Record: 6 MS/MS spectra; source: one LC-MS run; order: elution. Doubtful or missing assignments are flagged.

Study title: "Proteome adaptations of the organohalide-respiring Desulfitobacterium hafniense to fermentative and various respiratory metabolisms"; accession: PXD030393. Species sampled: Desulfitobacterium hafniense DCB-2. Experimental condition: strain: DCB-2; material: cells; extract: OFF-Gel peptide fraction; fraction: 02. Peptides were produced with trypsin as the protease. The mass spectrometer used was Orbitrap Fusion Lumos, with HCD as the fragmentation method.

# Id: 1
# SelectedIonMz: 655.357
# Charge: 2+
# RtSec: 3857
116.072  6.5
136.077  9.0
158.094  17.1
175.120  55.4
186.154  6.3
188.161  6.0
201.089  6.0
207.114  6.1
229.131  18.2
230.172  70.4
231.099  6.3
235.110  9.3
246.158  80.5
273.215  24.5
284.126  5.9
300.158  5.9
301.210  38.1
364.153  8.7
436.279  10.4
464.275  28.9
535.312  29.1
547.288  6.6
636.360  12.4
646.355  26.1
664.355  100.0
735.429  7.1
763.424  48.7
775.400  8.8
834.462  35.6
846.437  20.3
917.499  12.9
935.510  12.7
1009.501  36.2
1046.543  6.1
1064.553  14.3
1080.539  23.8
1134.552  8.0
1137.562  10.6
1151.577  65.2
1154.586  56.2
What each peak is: 136.077: imm Y; 158.094: y1-NH3; 175.120: y1; 201.089: int AE; 207.114: int YA-CO; 229.131: y2-NH3; 230.172: whole tag; 231.099: int TE; 235.110: int YA; 246.158: y2; 273.215: a1; 300.158: int AEV; 301.210: b1; 364.153: int YAE; 436.279: a2; 464.275: b2; 535.312: b3; 547.288: y5; 636.360: a4; 646.355: y6; 664.355: b4; 735.429: a5; 763.424: b5; 775.400: y7; 834.462: b6; 846.437: y8; 917.499: b7-H2O; 935.510: b7; 1009.501: y9; 1046.543: b8-H2O; 1064.553: b8
Call: [TMT6plex]-AYAEVATEAR
Conf.: confident, 99%
Molecular formula: C54[13C]4H93N14[15N]O19
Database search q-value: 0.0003
Residues whose order the peaks leave open: none

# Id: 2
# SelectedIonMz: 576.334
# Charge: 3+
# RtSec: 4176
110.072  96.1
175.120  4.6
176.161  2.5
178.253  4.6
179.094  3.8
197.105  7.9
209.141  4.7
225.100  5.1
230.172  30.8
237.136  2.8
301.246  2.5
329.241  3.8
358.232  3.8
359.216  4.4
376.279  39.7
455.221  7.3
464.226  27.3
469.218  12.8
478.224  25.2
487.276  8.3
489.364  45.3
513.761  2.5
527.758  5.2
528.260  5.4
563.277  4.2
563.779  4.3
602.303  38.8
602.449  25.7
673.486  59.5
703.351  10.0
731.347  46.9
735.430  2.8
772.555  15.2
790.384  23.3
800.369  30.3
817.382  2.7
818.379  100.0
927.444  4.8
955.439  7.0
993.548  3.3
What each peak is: 110.072: imm H; 197.105: int SH-CO; 209.141: int HV-CO; 225.100: int SH; 230.172: whole tag; 237.136: int HV; 358.232: b1; 376.279: y1; 469.218: b6-H2O(2+); 478.224: b6(2+); 487.276: b2; 489.364: y2; 527.758: b7(2+); 528.260: b7(2+) 13C; 563.277: b8(2+); 563.779: b8(2+) 13C; 602.303: b3; 602.449: y3; 673.486: y4; 703.351: a4; 731.347: b4; 772.555: y5; 790.384: a5; 800.369: b5-H2O; 818.379: b5; 927.444: a6; 955.439: b6
Call: [TMT6plex]-QQ[Deamidated]DESHVAILK[TMT6plex]
Conf.: tentative, 50%
Other possibilities: [TMT6plex]-Q[Deamidated]QDESHVAILK[TMT6plex], tentative, 45%

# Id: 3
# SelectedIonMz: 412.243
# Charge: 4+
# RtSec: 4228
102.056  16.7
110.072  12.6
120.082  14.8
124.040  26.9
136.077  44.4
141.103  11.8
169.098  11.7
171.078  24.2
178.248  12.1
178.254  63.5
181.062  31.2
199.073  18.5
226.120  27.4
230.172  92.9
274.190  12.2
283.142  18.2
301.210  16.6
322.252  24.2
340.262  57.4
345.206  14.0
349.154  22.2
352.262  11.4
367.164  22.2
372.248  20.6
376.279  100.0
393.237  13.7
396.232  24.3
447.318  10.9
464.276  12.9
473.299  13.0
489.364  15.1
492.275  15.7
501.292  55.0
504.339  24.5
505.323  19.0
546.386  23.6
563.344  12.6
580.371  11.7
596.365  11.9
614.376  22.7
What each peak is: 102.056: imm E; 230.172: whole tag; 301.210: b1; 372.248: b2; 376.279: y1; 447.318: y2; 473.299: a3; 501.292: b3; 504.339: y3; 596.365: b4-H2O; 614.376: b4
Call: [TMT6plex]-AAELAGGNVEGAK[TMT6plex] at M+1
Conf.: confident, 99%
Molecular formula: C65[13C]8H123N17[15N]2O23
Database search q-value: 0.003
Residues whose order the peaks leave open: A5-E10

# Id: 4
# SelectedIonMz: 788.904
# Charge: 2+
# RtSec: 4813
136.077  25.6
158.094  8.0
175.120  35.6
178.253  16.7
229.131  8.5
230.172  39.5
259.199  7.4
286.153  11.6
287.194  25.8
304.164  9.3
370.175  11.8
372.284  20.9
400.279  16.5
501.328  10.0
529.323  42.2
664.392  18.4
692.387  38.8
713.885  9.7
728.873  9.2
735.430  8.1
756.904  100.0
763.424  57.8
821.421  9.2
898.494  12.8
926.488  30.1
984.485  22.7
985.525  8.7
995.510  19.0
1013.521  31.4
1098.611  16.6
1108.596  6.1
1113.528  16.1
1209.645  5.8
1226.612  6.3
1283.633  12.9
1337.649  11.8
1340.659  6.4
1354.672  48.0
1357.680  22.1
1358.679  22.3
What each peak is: 136.077: imm Y; 158.094: y1-NH3; 175.120: y1; 230.172: whole tag; 259.199: a1; 286.153: y2-H2O; 287.194: b1; 304.164: y2; 372.284: a2; 400.279: b2; 501.328: a3; 529.323: b3; 664.392: a4; 692.387: b4; 735.430: a5; 756.904: parent-CH4SO(2+); 763.424: b5; 821.421: y7-CH4SO; 898.494: a6; 926.488: b6; 984.485: y8-CH4SO; 985.525: a7; 995.510: b7-H2O; 1013.521: b7; 1108.596: b8-H2O; 1113.528: y9-CH4SO; 1209.645: b9-CH4SO; 1226.612: y10-CH4SO
Call: [TMT6plex]-GIEYAYSIM[Oxidation]ER
Conf.: confident, 99%
Molecular formula: C67[13C]4H110N15[15N]O22S
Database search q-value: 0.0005
Residues whose order the peaks leave open: I8-M9

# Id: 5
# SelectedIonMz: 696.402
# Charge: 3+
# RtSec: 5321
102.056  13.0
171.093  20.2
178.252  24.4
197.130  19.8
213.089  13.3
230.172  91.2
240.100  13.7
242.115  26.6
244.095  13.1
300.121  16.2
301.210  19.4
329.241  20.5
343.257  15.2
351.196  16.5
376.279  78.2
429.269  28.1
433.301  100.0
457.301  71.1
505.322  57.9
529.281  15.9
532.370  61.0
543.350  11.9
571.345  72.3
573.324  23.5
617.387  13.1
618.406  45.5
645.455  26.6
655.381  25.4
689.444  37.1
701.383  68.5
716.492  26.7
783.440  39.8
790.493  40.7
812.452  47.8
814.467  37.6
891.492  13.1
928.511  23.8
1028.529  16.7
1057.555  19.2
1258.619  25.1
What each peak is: 102.056: imm E; 230.172: whole tag; 242.115: int P[Oxidation]Q; 343.257: b1; 376.279: y1; 433.301: y2; 457.301: b2; 532.370: y3; 543.350: a3; 571.345: b3; 645.455: y4; 716.492: y5; 812.452: b5; 1028.529: b7; 1258.619: b9
Call: [TMT6plex]-INNP[Oxidation]QSETEIAIVGK[TMT6plex]
Conf.: leaning, 75%

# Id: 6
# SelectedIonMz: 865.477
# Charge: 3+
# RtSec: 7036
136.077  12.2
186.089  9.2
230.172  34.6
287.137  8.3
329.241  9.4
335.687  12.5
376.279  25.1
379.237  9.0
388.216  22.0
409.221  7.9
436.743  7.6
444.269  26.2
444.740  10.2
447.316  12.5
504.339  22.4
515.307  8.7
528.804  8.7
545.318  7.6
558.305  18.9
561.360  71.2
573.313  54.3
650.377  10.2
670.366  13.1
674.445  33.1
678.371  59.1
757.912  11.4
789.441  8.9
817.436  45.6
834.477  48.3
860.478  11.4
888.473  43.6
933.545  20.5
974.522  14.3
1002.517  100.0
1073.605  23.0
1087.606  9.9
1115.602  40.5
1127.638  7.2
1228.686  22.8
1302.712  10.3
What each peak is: 186.089: int AN; 230.172: whole tag; 287.137: int TQG; 329.241: b1; 376.279: y1; 444.269: b2; 447.316: y2; 504.339: y3; 545.318: a3; 561.360: y4; 573.313: b3; 670.366: b4; 674.445: y5; 789.441: a5; 817.436: b5; 834.477: y6; 860.478: a6; 888.473: b6; 933.545: y7; 974.522: a7; 1002.517: b7; 1073.605: y9-CH4SO; 1087.606: a8; 1115.602: b8; 1228.686: b9; 1302.712: y11-CH4SO
Call: [TMT6plex]-VDEPFANLLTQGM[Oxidation]VC[Carbamidomethyl]LGGAK[TMT6plex]
Conf.: fairly confident, 90%
Molecular formula: C108[13C]8H190N26[15N]2O34S2
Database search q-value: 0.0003
Residues whose order the peaks leave open: T10-M13